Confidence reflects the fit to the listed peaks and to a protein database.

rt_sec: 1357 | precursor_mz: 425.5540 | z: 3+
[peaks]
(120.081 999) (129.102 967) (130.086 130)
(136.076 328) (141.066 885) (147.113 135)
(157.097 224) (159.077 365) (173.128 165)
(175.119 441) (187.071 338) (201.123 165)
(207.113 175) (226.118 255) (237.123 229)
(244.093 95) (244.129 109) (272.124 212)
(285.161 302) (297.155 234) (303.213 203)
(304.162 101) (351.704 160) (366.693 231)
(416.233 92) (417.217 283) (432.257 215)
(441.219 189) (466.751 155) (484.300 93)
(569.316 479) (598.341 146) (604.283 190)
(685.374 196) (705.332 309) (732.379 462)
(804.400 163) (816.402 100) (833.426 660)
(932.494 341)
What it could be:
1. ADGVVTYHERK	very strong
Formula: C55H87N17O18
Error: -1.0 ppm
Backbone bonds with an ion: 9 of 10
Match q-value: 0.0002
Protein's organism: Treponema denticola
Measured neutral mass: 1273.640 Da
Residues the ladder does not order: A1-D2
Explained peaks:
y_1-H2O 129.10
y_6 833.43
y_4 569.32
y_5 732.38
a_2 159.08
y_7 932.49
b_2 187.07
Imm-Y 136.08
y_4^2 285.16
y_6^2 417.22
y_5^2 366.69
int GV 157.10
y_3 432.26
int DGV 272.12
y_2 303.21
int VT-CO 173.13
int VT 201.12
y_7^2 466.75
y_1 147.11
y_1-NH3 130.09
y_6-NH3 816.40
b_3 244.09

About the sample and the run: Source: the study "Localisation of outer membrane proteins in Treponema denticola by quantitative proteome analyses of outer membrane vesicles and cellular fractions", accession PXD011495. Source organism: Treponema denticola ATCC 35405. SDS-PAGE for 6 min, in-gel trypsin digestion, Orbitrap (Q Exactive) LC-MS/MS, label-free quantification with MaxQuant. Recorded for this sample: strain: ATCC 35405. enzyme=trypsin. Mass spectrometer used: Q Exactive.